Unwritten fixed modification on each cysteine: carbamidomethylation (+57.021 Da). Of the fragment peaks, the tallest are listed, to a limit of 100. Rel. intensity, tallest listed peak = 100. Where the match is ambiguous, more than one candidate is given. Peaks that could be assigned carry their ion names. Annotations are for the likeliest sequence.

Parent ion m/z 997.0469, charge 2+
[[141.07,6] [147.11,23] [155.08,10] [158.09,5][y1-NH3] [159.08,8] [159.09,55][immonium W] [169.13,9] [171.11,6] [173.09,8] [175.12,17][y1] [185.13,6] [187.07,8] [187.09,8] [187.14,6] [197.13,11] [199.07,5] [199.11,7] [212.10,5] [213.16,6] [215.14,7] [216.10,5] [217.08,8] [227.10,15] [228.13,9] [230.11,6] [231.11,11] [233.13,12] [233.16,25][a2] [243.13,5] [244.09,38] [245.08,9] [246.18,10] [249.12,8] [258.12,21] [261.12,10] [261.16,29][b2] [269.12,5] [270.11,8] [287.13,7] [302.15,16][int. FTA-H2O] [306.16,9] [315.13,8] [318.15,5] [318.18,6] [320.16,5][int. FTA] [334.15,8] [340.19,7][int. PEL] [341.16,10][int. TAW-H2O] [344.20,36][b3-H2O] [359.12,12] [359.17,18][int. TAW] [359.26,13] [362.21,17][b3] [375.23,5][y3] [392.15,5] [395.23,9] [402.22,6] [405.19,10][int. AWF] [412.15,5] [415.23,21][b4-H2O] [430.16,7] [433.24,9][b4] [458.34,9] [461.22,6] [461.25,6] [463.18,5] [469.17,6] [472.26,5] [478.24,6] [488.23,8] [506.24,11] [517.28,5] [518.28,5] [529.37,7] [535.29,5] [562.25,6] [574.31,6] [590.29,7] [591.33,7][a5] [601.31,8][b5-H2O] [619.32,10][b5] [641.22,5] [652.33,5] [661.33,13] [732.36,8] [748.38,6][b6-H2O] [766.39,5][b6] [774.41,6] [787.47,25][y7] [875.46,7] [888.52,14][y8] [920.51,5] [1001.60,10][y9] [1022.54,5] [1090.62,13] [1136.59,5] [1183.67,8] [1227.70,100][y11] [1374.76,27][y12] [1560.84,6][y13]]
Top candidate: LFTAWFPELTPTTIVTR 0.99
Formula: C96H145N21O25
Bonds covered: 10 of 16
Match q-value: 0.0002
Precursor neutral mass: 1992.079 Da
Order not fixed by the main ion series: L1-F2, P7-E8, P11-I14, V15-T16
Probable second peptide in the scan: AGDADGDGMIGIDEFAVLVK/2 at m/z 996.99, with y1 (147.11) | b3 (244.09) | y2 (246.18) | b4 (315.13) | y3 (359.26) | b5 (430.16) | y4 (458.34) | y5 (529.37) | y8 (920.51) | y10 (1090.62)

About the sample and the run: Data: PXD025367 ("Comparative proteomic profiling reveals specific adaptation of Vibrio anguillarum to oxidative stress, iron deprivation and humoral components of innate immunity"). Derived from Vibrio anguillarum. The protease here was trypsin. Mass spectrometer: Q Exactive. Fragmentation method: HCD.